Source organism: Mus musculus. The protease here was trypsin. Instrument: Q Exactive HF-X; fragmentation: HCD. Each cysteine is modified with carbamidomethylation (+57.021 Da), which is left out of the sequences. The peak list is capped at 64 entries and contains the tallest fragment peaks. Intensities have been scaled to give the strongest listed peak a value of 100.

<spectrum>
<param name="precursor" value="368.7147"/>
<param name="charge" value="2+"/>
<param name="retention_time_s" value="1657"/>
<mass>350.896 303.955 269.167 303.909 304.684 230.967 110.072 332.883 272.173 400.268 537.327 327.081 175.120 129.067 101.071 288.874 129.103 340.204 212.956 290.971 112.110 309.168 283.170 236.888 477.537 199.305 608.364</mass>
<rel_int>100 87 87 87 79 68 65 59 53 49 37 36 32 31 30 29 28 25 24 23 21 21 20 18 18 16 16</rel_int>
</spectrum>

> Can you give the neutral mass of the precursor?
It is 735.415 Da, since (m/z − 1.00728) × 2 gives that value.

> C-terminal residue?
R (arginine).

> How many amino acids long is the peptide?
Residue count: 7.

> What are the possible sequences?
GAAHKPR
Confidence in the match: 99%

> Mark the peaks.
101.071 a2
110.072 immonium H
129.067 b2
175.120 y1
269.167 y4²⁺
272.173 y2
304.684 y5²⁺
340.204 y6²⁺
400.268 y3
537.327 y4
608.364 y5

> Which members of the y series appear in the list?
y1, y2, y3, y4, y5 and y6.

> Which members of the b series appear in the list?
b2.

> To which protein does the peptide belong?
RIKEN cDNA 2200002D01 gene (2200002D01Rik, Q9D809), residues 39 to 45; it is shared, with other genes numbering 1.

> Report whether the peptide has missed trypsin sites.
No.